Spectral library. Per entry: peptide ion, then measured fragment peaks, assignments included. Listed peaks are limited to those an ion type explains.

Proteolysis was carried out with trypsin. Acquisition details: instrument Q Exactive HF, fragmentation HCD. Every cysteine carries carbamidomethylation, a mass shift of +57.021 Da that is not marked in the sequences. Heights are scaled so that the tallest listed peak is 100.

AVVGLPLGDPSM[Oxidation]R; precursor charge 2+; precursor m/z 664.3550
-----
m/z 1058.532: 10.3 [y10]
m/z 994.523: 15.6 [y10-CH4SO]
m/z 888.420: 72.6 [y8]
m/z 870.414: 9.0 [y8-H2O]
m/z 824.421: 100.0 [y8-CH4SO]
m/z 791.363: 9.1 [y7]
m/z 678.284: 11.4 [y6]
m/z 506.237: 77.2 [y4]
m/z 444.714: 35.1 [y8(2+)]
m/z 442.238: 49.9 [y4-CH4SO]
m/z 412.713: 7.6 [y8-CH4SO(2+)]
m/z 383.191: 12.4 [internal PLGD]
m/z 327.201: 44.6 [b4]
m/z 299.207: 9.7 [a4]
m/z 270.179: 12.9 [b3]
m/z 242.185: 8.9 [a3]
m/z 175.118: 27.0 [y1]
m/z 171.112: 28.1 [b2]
m/z 143.117: 39.7 [a2]
-----
Match confidence: 0.99

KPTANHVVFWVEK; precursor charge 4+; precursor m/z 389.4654
-----
m/z 748.407: 8.8 [b7]
m/z 731.385: 3.5 [b7-NH3]
m/z 649.339: 40.5 [b6]
m/z 632.310: 12.5 [b6-NH3]
m/z 620.313: 7.3 [internal PTANHV]
m/z 561.301: 7.8 [y4]
m/z 521.244: 7.8 [internal PTANH]
m/z 512.280: 4.2 [b5]
m/z 497.773: 5.9 [b9(2+)]
m/z 424.239: 22.6 [b8(2+)]
m/z 375.222: 21.7 [y3]
m/z 374.707: 43.7 [b7(2+)]
m/z 366.192: 4.7 [b7-NH3(2+)]
m/z 325.172: 36.7 [b6(2+)]
m/z 276.154: 30.7 [y2]
m/z 272.640: 4.2 [y4-NH3(2+)]
m/z 258.143: 52.5 [y2-H2O]
m/z 229.117: 4.9 [internal VE]
m/z 226.154: 4.7 [b2]
m/z 201.122: 12.0 [internal VE-CO]
m/z 159.091: 99.2 [imm. W]
m/z 147.112: 44.9 [y1]
m/z 130.086: 32.2 [y1-NH3]
m/z 129.102: 53.7 [y1-H2O]
m/z 120.080: 100.0 [imm. F]
m/z 110.071: 19.3 [imm. H]
-----
Match confidence: 0.99

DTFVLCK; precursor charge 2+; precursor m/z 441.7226
-----
m/z 666.365: 34.6 [y5]
m/z 519.296: 40.7 [y4]
m/z 420.228: 58.4 [y3]
m/z 373.191: 6.9 [internal VLC]
m/z 364.151: 2.1 [b3]
m/z 360.229: 5.8 [internal FVL]
m/z 346.140: 17.4 [b3-H2O]
m/z 307.143: 74.5 [y2]
m/z 290.117: 5.4 [y2-NH3]
m/z 289.133: 8.6 [y2-H2O]
m/z 274.122: 17.1 [internal LC]
m/z 249.124: 3.4 [internal TF]
m/z 247.144: 14.6 [internal FV]
m/z 246.127: 4.2 [internal LC-CO]
m/z 231.113: 4.4 [internal TF-H2O]
m/z 221.129: 9.9 [internal TF-CO]
m/z 219.149: 23.9 [internal FV-CO]
m/z 217.082: 18.0 [b2]
m/z 213.160: 2.5 [internal VL]
m/z 199.071: 10.7 [b2-H2O]
m/z 189.087: 57.0 [a2]
m/z 185.165: 2.5 [internal VL-CO]
m/z 147.113: 15.3 [y1]
m/z 133.043: 8.9 [imm. C(cam)]
m/z 130.086: 8.8 [y1-NH3]
m/z 129.102: 13.6 [y1-H2O]
m/z 120.081: 100.0 [imm. F]
-----
Match confidence: 0.99

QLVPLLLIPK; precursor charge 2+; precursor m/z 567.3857
-----
m/z 892.619: 13.1 [y8]
m/z 872.595: 8.5 [b8-H2O]
m/z 793.552: 54.2 [y7]
m/z 759.509: 23.8 [b7-H2O]
m/z 696.499: 9.1 [y6]
m/z 664.435: 2.0 [b6]
m/z 646.427: 18.2 [b6-H2O]
m/z 583.416: 18.3 [y5]
m/z 558.380: 6.7 [precursor-H2O(2+)]
m/z 550.394: 40.5 [internal PLLLI]
m/z 534.327: 3.2 [b5-NH3]
m/z 533.341: 4.1 [b5-H2O]
m/z 470.331: 6.1 [y4]
m/z 437.310: 100.0 [internal PLLL]
m/z 423.294: 4.9 [internal LVPL]
m/z 421.243: 2.1 [b4-NH3]
m/z 397.279: 32.6 [y7(2+)]
m/z 357.248: 12.3 [y3]
m/z 341.217: 28.7 [b3]
m/z 340.258: 6.6 [internal LLL]
m/z 324.227: 57.9 [internal PLL]
m/z 324.193: 9.6 [b3-NH3]
m/z 323.206: 21.3 [b3-H2O]
m/z 310.212: 2.1 [internal LVP]
m/z 244.164: 99.5 [y2]
m/z 242.149: 45.1 [b2]
m/z 227.175: 5.9 [internal LL]
m/z 227.138: 1.8 [y2-NH3]
m/z 226.154: 16.0 [y2-H2O]
m/z 225.123: 10.7 [b2-NH3]
m/z 224.138: 41.9 [b2-H2O]
m/z 214.154: 72.3 [a2]
m/z 211.143: 24.9 [internal PL]
m/z 199.179: 4.2 [internal LL-CO]
m/z 197.128: 34.8 [internal VP]
m/z 183.148: 28.6 [internal PL-CO]
m/z 169.133: 5.3 [internal VP-CO]
m/z 147.112: 12.7 [y1]
m/z 130.086: 6.9 [y1-NH3]
m/z 129.102: 14.9 [y1-H2O]
m/z 101.071: 2.8 [a1]
-----
Match confidence: 0.99